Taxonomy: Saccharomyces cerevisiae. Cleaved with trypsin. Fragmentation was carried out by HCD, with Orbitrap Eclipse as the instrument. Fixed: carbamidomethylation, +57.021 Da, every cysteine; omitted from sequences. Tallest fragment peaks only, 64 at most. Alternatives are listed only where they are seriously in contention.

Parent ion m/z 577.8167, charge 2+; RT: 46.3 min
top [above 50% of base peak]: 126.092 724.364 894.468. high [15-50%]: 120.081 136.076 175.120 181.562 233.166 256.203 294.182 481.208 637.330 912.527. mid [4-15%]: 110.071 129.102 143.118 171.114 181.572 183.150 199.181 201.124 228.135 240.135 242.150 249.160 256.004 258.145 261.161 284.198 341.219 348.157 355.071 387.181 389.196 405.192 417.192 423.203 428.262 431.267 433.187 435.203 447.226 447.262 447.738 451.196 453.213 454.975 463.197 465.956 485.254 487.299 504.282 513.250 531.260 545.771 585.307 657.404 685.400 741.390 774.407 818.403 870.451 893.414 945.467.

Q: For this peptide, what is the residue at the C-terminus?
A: Arginine, R.

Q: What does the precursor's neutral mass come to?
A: Evaluating 2 × (m/z − 1.00728) gives 1153.619 Da.

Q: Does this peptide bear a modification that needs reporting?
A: Modified: yes (acetylation on K3).

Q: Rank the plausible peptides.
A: FLK[Acetyl]SGLYER (0.99)

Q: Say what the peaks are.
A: 120.081 F immonium | 126.092 K(ac)-NH3 immonium | 136.076 Y immonium | 143.118 K(ac) immonium | 175.120 y(1) | 233.166 a(2) | 240.135 SGL-H2O internal | 258.145 SGL internal | 261.161 b(2) | 431.267 b(3) | 447.738 y(7)²⁺ | 504.282 y(8)²⁺ | 637.330 y(5) | 724.364 y(6) | 894.468 y(7)

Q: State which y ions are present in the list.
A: y1, y5, y6, y7 and y8.

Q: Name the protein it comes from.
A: Threonine synthase (THR4, P16120), residues 311 to 319.